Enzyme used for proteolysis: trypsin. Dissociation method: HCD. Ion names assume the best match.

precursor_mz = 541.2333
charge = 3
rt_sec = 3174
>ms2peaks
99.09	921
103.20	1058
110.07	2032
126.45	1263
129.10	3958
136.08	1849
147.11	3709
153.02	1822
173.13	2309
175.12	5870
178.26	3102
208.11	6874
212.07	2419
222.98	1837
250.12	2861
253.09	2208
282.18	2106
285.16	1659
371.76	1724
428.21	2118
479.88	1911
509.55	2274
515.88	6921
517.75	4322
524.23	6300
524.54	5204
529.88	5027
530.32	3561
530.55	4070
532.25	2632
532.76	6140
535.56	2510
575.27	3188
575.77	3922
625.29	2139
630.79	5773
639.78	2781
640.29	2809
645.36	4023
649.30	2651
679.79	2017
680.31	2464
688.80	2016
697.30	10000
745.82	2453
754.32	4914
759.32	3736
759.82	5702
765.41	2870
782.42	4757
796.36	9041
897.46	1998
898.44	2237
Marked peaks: {"y11^2": 697.30, "y1": 175.12, "y10-H2O^2": 630.79, "y12^2": 754.32, "y6": 782.42, "y8^2": 517.75, "y5": 645.36, "y9^2 M+1": 575.77, "y4": 530.32, "y9^2": 575.27, "y10^2 M+1": 640.29, "y10^2": 639.78, "precursor-NH3^3": 535.56, "y12-NH3^2": 745.82, "b2-NH3": 212.07, "immonium H": 110.07, "y11-NH3^2": 688.80}
Candidate: NNDEDHDHDELLR, 99%
Molecular formula: C64H96N22O28
Monoisotopic mass: 1620.6764 Da
Error: +1.0 ppm
Matched intensity: 37%
Bond coverage: 9 of 12
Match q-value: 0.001
Order not fixed by the main ion series: H6-D7, E10-L12